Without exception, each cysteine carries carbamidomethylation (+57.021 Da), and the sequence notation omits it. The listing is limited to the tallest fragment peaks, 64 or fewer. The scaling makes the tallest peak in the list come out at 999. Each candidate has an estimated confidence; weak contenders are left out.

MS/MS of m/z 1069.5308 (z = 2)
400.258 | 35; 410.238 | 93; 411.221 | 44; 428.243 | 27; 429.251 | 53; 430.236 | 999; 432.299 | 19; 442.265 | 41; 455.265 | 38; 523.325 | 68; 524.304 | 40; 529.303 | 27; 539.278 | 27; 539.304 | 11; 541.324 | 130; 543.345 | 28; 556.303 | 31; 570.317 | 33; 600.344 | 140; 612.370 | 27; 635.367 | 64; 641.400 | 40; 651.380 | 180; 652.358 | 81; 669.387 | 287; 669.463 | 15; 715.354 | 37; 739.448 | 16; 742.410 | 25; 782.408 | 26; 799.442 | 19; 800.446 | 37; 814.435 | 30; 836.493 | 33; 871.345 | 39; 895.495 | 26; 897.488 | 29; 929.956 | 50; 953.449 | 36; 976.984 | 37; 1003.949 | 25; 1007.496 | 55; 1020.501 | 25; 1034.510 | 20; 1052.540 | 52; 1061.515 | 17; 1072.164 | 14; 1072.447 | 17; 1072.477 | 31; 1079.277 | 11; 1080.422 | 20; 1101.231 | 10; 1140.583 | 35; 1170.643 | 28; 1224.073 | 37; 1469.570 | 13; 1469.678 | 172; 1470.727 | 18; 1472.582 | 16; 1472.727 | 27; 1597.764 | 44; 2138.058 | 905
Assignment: VSLQLQPEEDEAQAAVPASR
Certainty: fairly high
PTMs: none; Molecular formula: C90H148N26O34; Precursor error: -8.5 ppm; Matched intensity: 74%; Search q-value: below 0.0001; Protein match: Zygote arrest 1 (ZAR1, Q1PSA0); Protein's organism: Bos taurus; Observed mass: 2137.047 Da; Residues whose order the peaks leave open: V1-Q4, P7-E8, E9-A12, Q13-A14, P17-R20
Peak annotations: 430.236 [y4+], 2138.058 [p+], 669.387 [b6+], 651.380 [b6-H2O+], 1469.678 [y14+], 600.344 [y6+], 541.324 [b5+], 410.238 [b4-H2O+], 652.358 [b6-NH3+], 523.325 [b5-H2O+], 1007.496 [b9-NH3+], 411.221 [b4-NH3+], 1597.764 [y15+], 442.265 [int. SLQL], 524.304 [b5-NH3+], 428.243 [b4+], 529.303 [y5+], 782.408 [y8-NH3+], 895.495 [b8+], 799.442 [y8+]

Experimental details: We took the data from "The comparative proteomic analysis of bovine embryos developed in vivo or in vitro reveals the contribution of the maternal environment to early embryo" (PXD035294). Material from Bos taurus was analysed. Recorded for this sample: material: pool of 4 embryos; time: 4-6 cell stage. Digestion of the proteins employed trypsin. The measurements were made on timsTOF.